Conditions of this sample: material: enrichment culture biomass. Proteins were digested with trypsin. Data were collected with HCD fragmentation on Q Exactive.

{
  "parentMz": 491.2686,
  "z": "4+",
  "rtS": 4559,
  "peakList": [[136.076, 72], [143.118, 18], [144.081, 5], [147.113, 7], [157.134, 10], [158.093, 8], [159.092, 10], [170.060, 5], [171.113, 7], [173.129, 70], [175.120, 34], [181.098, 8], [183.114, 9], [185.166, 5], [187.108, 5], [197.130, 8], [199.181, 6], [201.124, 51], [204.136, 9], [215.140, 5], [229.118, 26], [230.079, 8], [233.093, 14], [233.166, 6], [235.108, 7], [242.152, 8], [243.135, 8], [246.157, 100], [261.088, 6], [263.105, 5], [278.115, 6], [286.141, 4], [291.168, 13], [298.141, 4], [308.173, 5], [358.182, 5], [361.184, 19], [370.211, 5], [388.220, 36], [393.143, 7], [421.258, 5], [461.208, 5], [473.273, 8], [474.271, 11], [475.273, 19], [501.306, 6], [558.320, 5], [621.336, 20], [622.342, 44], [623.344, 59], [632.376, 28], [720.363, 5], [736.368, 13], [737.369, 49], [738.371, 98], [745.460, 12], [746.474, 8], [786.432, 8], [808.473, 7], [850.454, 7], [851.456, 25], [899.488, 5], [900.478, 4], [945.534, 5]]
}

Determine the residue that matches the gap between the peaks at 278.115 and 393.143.
That is a gap of 115.028, so it matches aspartate (D) (residue mass 115.027).

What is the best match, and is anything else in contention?
YNDIGILEVHGIHLPSGK
Probability correct: 99%

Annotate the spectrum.
immonium Y = 136.076, y1 = 147.113, y2-NH3 = 187.108, y2 = 204.136, y5-H2O(2+) = 242.152, b2-NH3 = 261.088, b2 = 278.115, y3 = 291.168, y4-H2O = 370.211, y4 = 388.220, b3 = 393.143, y9(2+) = 473.273, y5 = 501.306, y6-NH3 = 621.336, y8 = 808.473, y9 = 945.534

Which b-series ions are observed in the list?
b2 and b3.

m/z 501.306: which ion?
The identity of the m/z 501.306 peak is y5: the last 5 residues (LPSGK), charge 1+.

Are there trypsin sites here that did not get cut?
There are none.

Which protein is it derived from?
Strongly similar to molecular chaperone DnaK (dnaK_2, A0A2C9CEZ6, Kuenenia stuttgartiensis), residues 485 to 502; it is shared, with other genes numbering 1.